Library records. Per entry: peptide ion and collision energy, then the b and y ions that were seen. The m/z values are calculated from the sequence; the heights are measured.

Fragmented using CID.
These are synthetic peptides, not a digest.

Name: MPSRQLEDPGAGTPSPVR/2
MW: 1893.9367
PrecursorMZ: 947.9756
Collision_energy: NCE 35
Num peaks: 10
472.234 2 b4
555.325 2 y5
713.394 2 y7
833.929 2 y16^2
842.419 10 b7
860.920 2 b17^2
938.505 100 y10
957.446 87 b8
1053.532 4 y11
1054.499 2 b9

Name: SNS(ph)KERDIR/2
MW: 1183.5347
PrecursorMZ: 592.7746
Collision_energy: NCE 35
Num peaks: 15
175.119 3 y1
288.203 100 y2
403.230 2 y3
408.738 3 y6^2
449.177 1 b7^2
492.237 4 y7^2
497.176 2 b4
505.719 1 b8^2
549.259 2 y8^2
559.331 9 y4
626.218 1 b5
688.374 3 y5
782.319 3 b6
897.346 54 b7
1010.430 2 b8

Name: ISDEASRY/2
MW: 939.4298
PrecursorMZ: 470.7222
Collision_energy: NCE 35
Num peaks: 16
182.081 17 y1
201.123 31 b2
316.150 11 b3
338.182 8 y2
370.664 4 y6^2
380.185 13 b7^2
414.180 3 y7^2
425.214 35 y3
445.193 17 b4
496.251 44 y4
516.230 12 b5
603.262 1 b6
625.294 23 y5
740.321 100 y6
759.363 25 b7
827.353 43 y7

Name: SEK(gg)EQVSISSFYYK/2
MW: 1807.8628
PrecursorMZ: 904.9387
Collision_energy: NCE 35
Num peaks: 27
310.176 4 y2
459.220 16 b3
473.239 14 y3
551.772 3 b9^2
588.262 10 b4
611.311 1 y10^2
620.308 10 y4
668.823 2 b11^2
707.340 16 y5
716.321 8 b5
750.354 2 b12^2
794.372 66 y6
796.901 75 y12^2
815.389 42 b6
831.886 3 b13^2
861.423 18 y13^2
907.456 1 y7
994.488 100 y8
1015.505 26 b8
1093.556 33 y9
1102.537 6 b9
1189.570 3 b10
1221.615 30 y10
1336.638 9 b11
1350.658 29 y11
1499.701 9 b12
1662.765 6 b13

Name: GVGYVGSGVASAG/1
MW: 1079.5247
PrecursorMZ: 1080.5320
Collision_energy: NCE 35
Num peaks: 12
476.250 4 b5
548.267 3 y7
605.289 17 y8
620.304 3 b7
677.325 7 b8
704.357 14 y9
776.394 20 b9
847.431 26 b10
867.421 5 y10
924.442 11 y11
934.463 28 b11
1005.500 100 b12